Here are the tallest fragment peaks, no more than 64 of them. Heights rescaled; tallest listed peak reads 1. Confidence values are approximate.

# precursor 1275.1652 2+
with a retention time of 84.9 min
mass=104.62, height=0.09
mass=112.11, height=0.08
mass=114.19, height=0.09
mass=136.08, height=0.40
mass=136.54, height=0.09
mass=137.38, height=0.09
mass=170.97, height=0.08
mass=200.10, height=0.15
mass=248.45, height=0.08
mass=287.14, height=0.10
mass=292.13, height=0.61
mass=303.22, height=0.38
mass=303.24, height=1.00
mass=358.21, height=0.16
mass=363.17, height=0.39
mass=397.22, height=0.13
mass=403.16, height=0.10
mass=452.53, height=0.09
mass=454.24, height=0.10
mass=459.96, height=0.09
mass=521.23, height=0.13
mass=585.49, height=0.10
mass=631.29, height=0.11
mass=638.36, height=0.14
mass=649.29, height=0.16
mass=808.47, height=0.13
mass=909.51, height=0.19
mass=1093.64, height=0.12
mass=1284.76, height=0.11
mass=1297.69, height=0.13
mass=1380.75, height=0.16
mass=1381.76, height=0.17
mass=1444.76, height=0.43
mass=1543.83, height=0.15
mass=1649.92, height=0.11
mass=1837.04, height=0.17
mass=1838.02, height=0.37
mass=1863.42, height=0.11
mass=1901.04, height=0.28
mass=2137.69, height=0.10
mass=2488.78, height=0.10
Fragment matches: 292.13 b2; 1444.76 y15; 136.08 imm. Y; 363.17 b3; 1901.04 y19; 909.51 y10; 1837.04 y19-CH4SO; 1381.76 y15-CH4SO+i; 649.29 b6; 1380.75 y15-CH4SO; 358.21 internal PFL; 200.10 internal QA; 1543.83 y16; 638.36 y7; 808.47 y9; 521.23 b5; 1297.69 y14; 397.22 y4; 1093.64 y12; 631.29 b6-H2O; 287.14 internal QAS; 454.24 y5
Likeliest peptide: YQASAQPFLVFGM(ox)LATGLALGHAGI
Confidence in the match: confident, 99%
Chemical formula: C118H181N29O32S
Precursor error: +0.4 ppm
Backbone bonds with an ion: 13 of 24
From protein: Chlorophyll a synthase (chlG, Q55145)
Protein's organism: Synechocystis sp.
Neutral mass: 2548.316 Da
Order not fixed by the main ion series: Y1-Q2, S4-A5, P7-L9, G12-M13, L14-A15, G17-L18, A19-L20, H22-I25

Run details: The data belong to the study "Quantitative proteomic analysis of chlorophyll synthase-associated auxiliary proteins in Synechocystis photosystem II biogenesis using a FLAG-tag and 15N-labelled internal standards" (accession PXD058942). Organism of origin: Synechocystis sp. PCC 6803. Conditions of this sample: strain: FLAG-ChlG/ΔchlG/ΔhliC; genotype: FLAG-tagged ChlG, chlG deletion, hliC knockout; material: thylakoid membranes; treatment: high light (300 µmol photons m-2 s-1); time: 2 h high light; medium: BG11; extract: anti-FLAG pulldown of FLAG-ChlG complexes. The proteins had been digested by trypsin. The instrument was Q Exactive HF.